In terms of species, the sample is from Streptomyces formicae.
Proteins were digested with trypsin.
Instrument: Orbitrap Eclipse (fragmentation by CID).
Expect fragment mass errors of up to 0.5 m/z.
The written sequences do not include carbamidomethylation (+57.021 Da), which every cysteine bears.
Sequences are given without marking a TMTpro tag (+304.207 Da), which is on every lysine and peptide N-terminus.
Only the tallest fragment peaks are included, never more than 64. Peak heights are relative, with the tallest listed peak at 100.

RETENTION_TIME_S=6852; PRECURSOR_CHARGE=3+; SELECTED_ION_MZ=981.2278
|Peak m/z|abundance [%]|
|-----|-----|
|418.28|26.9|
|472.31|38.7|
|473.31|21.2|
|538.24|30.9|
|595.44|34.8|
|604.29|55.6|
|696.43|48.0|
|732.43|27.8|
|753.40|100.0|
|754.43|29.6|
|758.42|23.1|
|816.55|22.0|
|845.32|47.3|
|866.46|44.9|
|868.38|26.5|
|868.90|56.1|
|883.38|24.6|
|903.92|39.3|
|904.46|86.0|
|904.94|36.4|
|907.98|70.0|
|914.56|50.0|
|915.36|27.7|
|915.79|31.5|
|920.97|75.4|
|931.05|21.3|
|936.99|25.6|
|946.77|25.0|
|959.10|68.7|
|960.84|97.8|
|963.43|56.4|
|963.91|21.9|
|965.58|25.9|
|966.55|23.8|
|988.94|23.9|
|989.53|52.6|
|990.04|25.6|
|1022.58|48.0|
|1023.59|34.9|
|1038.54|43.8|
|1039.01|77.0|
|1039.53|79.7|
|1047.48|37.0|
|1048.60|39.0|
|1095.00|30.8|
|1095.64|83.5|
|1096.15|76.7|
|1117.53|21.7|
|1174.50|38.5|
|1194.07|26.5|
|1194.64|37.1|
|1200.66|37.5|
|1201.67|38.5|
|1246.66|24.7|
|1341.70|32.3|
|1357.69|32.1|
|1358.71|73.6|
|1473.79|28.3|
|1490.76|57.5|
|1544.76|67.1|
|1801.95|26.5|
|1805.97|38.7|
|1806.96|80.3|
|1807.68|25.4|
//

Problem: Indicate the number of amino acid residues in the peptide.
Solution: Length: 24 residues.

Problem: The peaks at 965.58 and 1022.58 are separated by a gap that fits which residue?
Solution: Observed difference: 57.00. Matching residue: glycine (G). Residue mass: 57.02.

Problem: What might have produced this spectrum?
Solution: IVETAVALVDAEYGALGVIGTGSK (confidence 99%)

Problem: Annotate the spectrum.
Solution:
  418.28 b1
  538.24 y2
  595.44 y3
  696.43 y4
  753.40 y5
  754.43 y5 isotope
  758.42 b12++
  866.46 y6
  868.90 b14++
  904.46 b15++
  920.97 y16++
  960.84 b16++
  965.58 y7
  989.53 b17++
  1022.58 y8
  1023.59 y8 isotope
  1039.01 b18++
  1095.00 b19++
  1174.50 b21++
  1200.66 b9
  1246.66 y11-NH3 or b23++
  1806.96 b15

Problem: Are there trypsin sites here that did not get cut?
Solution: None present.

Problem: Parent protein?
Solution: GAF:ATP-binding region, ATPase-like (KY5_7230c, A0A291QL06), residues 61 to 84 (shared; other genes: 1).